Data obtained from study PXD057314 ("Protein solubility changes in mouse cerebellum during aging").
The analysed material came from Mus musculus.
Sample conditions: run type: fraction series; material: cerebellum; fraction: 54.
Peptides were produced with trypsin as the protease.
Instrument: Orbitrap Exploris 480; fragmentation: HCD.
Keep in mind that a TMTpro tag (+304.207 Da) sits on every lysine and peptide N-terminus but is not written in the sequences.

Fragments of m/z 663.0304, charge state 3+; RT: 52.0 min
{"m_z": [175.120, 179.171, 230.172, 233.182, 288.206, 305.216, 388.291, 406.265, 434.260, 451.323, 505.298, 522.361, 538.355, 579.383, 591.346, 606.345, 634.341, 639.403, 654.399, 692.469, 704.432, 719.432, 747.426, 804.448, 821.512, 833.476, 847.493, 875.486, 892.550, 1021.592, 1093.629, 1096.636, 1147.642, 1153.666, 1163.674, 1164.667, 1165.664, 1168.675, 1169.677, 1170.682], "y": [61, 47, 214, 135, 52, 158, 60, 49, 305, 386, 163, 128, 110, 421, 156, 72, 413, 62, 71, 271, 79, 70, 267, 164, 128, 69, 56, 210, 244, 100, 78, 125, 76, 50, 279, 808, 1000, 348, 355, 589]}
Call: ASQLEQTGNDTSK
Probability correct: 90%
Other contenders: none in contention
PTMs: only the fixed ones
Share of listed intensity explained: 12%
Peaks accounted for: 451.32 [y1], 305.22 [intact tag], 591.35 [b3], 538.36 [y2], 704.43 [b4], 833.48 [b5], 639.40 [y3]
Further peaks fit a co-eluting peptide: EAELGAK (2+, m/z 663.40): 505.30 [b2], 522.36 [y2], 579.38 [y3], 634.34 [b3], 692.47 [y4], 747.43 [b4], 804.45 [b5], 821.51 [y5], 875.49 [b6], 892.55 [y6]